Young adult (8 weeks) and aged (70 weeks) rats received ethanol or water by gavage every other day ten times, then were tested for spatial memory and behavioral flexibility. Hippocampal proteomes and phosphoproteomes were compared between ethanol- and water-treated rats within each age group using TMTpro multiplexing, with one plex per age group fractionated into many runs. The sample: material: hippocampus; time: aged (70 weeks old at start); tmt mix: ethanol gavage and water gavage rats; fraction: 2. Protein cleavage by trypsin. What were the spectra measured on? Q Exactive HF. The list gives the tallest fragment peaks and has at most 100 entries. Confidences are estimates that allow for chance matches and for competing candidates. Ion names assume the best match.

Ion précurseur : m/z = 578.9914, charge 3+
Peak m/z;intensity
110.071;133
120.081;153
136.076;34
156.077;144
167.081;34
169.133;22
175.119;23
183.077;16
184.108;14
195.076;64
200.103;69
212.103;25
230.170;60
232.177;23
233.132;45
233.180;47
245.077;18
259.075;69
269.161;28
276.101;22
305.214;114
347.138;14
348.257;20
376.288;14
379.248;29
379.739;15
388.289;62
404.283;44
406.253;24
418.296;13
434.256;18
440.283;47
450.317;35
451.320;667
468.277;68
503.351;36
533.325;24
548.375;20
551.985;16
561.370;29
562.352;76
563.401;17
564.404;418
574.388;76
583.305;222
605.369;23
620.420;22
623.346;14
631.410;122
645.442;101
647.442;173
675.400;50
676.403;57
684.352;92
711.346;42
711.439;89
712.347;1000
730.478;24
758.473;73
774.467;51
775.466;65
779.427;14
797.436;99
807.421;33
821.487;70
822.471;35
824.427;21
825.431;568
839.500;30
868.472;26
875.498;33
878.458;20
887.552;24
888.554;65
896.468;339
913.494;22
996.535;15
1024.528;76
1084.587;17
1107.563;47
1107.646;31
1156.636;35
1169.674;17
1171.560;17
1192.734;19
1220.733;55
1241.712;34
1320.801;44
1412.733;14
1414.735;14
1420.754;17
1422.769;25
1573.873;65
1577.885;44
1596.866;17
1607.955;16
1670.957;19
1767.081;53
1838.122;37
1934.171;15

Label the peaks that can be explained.
451.320,y1
564.404,y2
711.439,y3
839.500,y4
468.277,b1
583.305,b2
712.347,b3
825.431,b4
896.468,b5
1024.528,b6
1171.560,b7
647.442,y3-64
821.487,y4-18
822.471,y4-17
807.421,b4-18
878.458,b5-18
1107.563,b7-64
440.283,a1
684.352,a3
797.436,a4
868.472,a5
996.535,a6
200.103,AQ internal
245.077,DE internal
276.101,QM[Oxidation] internal
347.138,AQM[Oxidation] internal
136.076,imm(Y)
305.214,tag ion

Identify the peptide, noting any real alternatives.
[TMTpro]-YDELAQM[Oxidation]LK[TMTpro] (near certain, 99%)

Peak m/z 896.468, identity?
m/z: 896.468 | Ion: b5 | Description: the first 5 residues (YDELA), charge 1+

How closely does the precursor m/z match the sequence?
Calc. m/z 578.9912, error +0.3 ppm.

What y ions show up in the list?
y1, y2, y3 and y4.

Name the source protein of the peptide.
Monoglyceride lipase (Mgll, Q8R431), residues 58 to 66.